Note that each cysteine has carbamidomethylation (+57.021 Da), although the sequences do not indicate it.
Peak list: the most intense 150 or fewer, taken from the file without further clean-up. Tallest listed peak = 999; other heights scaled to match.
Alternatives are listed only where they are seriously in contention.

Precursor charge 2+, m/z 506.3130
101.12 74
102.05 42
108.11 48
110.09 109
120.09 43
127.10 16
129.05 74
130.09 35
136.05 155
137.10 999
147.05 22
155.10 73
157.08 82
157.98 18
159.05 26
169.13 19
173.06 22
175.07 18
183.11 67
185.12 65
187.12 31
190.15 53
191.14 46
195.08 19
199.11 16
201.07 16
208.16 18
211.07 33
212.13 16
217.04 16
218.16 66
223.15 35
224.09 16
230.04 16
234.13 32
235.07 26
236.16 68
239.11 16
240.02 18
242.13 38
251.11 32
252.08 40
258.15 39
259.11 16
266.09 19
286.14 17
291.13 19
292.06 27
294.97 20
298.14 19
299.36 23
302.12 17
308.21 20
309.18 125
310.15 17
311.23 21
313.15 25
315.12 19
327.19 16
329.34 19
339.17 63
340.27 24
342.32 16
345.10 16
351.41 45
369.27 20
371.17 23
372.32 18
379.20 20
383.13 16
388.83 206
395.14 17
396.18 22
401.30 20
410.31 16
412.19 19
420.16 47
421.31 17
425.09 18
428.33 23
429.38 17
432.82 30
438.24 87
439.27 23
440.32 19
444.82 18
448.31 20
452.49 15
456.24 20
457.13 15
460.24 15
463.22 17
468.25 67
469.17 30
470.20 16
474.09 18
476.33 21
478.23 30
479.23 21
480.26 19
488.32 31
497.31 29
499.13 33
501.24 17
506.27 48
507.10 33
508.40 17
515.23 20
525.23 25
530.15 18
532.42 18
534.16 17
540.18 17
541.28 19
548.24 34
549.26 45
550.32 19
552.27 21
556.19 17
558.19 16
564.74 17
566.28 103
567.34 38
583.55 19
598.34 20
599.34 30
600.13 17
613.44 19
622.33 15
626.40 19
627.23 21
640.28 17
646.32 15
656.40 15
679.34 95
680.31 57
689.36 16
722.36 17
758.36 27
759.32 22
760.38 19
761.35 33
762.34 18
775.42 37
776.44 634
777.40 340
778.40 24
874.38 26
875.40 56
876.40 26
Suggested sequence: K[Label:13C(6)15N(2)]VPLQEGPK[Label:13C(6)15N(2)]
Certainty: almost certain
Monoisotopic mass: 1010.6095 Da
Precursor mass error: +1.9 ppm
Explained intensity: 48%
Protein match: Tyrosine-protein phosphatase non-receptor type 12 (PTPN12, Q05209)
Residues: 440-448
Species: Homo sapiens
Neutral mass: 1010.611 Da
Peak assignments:
* 137.10 = y_1-H2O
* 155.10 = y_1
* 218.16 = b_2-H2O
* 234.13 = y_2-H2O
* 236.16 = b_2
* 252.08 = y_2
* 309.18 = y_3
* 388.83 = y_7^2
* 420.16 = y_4-H2O
* 421.31 = y_4-H2O+i
* 428.33 = b_4-H2O
* 438.24 = y_4
* 439.27 = y_4+i
* 548.24 = y_5-H2O
* 549.26 = y_5-NH3
* 550.32 = y_5-NH3+i
* 566.28 = y_5
* 567.34 = y_5+i
* 679.34 = y_6
* 776.44 = y_7
* 777.40 = y_7+i
* 875.40 = y_8
* 876.40 = y_8+i

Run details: Origin (species): Homo sapiens. The mass spectrometer was Orbitrap Fusion. Expect fragment mass errors of up to 0.5 m/z.